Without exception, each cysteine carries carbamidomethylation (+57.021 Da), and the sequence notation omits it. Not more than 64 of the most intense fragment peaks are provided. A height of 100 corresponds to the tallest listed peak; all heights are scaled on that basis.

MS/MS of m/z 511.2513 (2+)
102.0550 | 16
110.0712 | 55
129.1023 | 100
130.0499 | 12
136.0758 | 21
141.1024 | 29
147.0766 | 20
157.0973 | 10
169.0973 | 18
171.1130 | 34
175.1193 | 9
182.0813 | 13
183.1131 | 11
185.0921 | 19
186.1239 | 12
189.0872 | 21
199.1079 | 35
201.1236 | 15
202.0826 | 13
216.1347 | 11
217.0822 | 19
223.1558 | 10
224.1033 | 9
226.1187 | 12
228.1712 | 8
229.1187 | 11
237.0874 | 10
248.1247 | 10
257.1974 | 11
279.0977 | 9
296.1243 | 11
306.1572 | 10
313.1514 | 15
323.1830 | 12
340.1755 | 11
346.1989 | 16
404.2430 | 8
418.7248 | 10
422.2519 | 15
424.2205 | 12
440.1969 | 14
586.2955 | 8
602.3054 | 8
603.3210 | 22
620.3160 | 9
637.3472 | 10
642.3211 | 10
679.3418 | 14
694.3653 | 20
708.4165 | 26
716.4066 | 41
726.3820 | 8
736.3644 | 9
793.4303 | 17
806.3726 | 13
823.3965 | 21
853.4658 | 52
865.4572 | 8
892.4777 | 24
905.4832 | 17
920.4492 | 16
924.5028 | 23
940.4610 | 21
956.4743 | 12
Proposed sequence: TPSGPASKNY - firm
Modifications: none | Elemental formula: C44H68N12O16 | Mass error: +0.4 ppm | Share of listed intensity explained: 22% | Bond coverage: 7 of 9 | Protein: Phosphatidic acid phosphatase type 2/haloperoxidase domain-containing protein (plpp-1.1, H2KZD2) | Organism: Caenorhabditis elegans | Observed mass: 1020.488 Da | Order not fixed by the main ion series: P5-S7
Matched peaks:
102.0550 | 16 <none>
110.0712 | 55 <none>
129.1023 | 100 <none>
130.0499 | 12 <none>
136.0758 | 21 <imm. Y>
141.1024 | 29 <none>
147.0766 | 20 <none>
157.0973 | 10 <none>
169.0973 | 18 <none>
171.1130 | 34 <a(2)>
175.1193 | 9 <none>
182.0813 | 13 <y(1)>
183.1131 | 11 <none>
185.0921 | 19 <none>
186.1239 | 12 <none>
189.0872 | 21 <none>
199.1079 | 35 <b(2)>
201.1236 | 15 <none>
202.0826 | 13 <none>
216.1347 | 11 <none>
217.0822 | 19 <none>
223.1558 | 10 <none>
224.1033 | 9 <none>
226.1187 | 12 <int(GPA)>
228.1712 | 8 <none>
229.1187 | 11 <none>
237.0874 | 10 <none>
248.1247 | 10 <none>
257.1974 | 11 <none>
279.0977 | 9 <y(2)-NH3>
296.1243 | 11 <y(2)>
306.1572 | 10 <none>
313.1514 | 15 <int(SGPA)>
323.1830 | 12 <none>
340.1755 | 11 <y(6) 2+>
346.1989 | 16 <none>
404.2430 | 8 <none>
418.7248 | 10 <none>
422.2519 | 15 <none>
424.2205 | 12 <y(3)>
440.1969 | 14 <none>
586.2955 | 8 <none>
602.3054 | 8 <none>
603.3210 | 22 <none>
620.3160 | 9 <none>
637.3472 | 10 <none>
642.3211 | 10 <none>
679.3418 | 14 <y(6)>
694.3653 | 20 <none>
708.4165 | 26 <none>
716.4066 | 41 <none>
726.3820 | 8 <b(8)>
736.3644 | 9 <y(7)>
793.4303 | 17 <none>
806.3726 | 13 <y(8)-NH3>
823.3965 | 21 <y(8)>
853.4658 | 52 <none>
865.4572 | 8 <none>
892.4777 | 24 <none>
905.4832 | 17 <none>
920.4492 | 16 <y(9)>
924.5028 | 23 <none>
940.4610 | 21 <none>
956.4743 | 12 <none>

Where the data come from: The sample was sourced from Caenorhabditis elegans. Sample conditions: strain: syp-4::ha(ie29); gfp::cosa-1(meIs8); genotype: HA-tagged SYP-4, GFP-tagged COSA-1; material: meiotic nuclei from germline; time: young adult (48 hours after L1); medium: peptone-enriched nematode growth medium with E. coli OP50; treatment: bait: anti-HA antibody (SYP-4::HA); extract: anti-HA immunoprecipitation, in-gel digestion. Enzyme used for proteolysis: chymotrypsin.